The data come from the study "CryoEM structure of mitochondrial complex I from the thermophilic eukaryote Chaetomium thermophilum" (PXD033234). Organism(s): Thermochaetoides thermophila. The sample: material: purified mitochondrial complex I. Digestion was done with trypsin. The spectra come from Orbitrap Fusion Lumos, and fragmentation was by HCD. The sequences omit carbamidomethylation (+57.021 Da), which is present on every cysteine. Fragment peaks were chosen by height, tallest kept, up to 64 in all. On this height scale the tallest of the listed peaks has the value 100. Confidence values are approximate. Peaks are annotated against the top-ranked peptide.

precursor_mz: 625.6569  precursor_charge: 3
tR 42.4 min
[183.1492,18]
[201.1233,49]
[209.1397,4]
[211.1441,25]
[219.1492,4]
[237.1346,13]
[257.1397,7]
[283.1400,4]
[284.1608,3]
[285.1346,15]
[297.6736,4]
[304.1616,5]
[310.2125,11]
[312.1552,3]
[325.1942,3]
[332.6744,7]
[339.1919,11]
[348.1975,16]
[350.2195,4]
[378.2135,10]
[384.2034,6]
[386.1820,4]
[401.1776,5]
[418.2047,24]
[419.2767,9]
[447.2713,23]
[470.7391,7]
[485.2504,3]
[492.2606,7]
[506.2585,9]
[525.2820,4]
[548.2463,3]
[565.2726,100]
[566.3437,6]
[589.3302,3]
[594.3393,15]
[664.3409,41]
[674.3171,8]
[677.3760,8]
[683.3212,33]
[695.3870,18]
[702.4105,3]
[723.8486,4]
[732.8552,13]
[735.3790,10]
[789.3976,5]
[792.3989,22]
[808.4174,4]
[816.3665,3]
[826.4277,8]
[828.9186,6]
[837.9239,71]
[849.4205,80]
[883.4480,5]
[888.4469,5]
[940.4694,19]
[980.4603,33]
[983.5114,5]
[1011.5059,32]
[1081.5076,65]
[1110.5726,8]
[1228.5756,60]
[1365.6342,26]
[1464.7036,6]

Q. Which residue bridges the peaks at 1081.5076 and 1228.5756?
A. The separation is 147.0680, consistent with phenylalanine (F) at residue mass 147.0684.

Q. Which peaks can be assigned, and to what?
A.
  304.1616 y2 +ER
  418.2047 y3 +N
  565.2726 y4 +F
  283.1400 y4^2+
  664.3409 y5 +V
  332.6744 y5^2+
  735.3790 y6 +A
  792.3989 y7 +G
  849.4205 y8 +G
  980.4603 y9 +M
  1081.5076 y10 +T
  1228.5756 y11 +F
  1365.6342 y12 +H
  683.3212 y12^2+
  1464.7036 y13 +V
  732.8552 y13^2+
  789.3976 y14^2+ +I
  837.9239 y15^2+ +P
  888.4469 y16^2+ +T
  201.1233 b2 +VT
  401.1776 y3-NH3
  548.2463 y4-NH3
  674.3171 y12-H2O^2+
  723.8486 y13-H2O^2+
  828.9186 y15-H2O^2+
  183.1492 int PI-CO
  209.1397 int VH-CO
  211.1441 int PI
  237.1346 int VH
  257.1397 int HF-CO
  285.1346 int HF
  310.2125 int PIV
  350.2195 int IVH
  384.2034 int VHF
  386.1820 int HFT
  447.2713 int PIVH
  485.2504 int VHFT
  594.3393 int PIVHF
  695.3870 int PIVHFT

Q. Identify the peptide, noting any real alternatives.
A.
  VTPIVHFTMGGAVFNER (prob. 99%)

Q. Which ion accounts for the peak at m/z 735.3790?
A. What appears at m/z 735.3790 is y6, namely the last 6 residues (AVFNER), charge 1+.

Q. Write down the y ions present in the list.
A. y2, y3, y4, y5, y6, y7, y8, y9, y10, y11, y12, y13, y14, y15 and y16.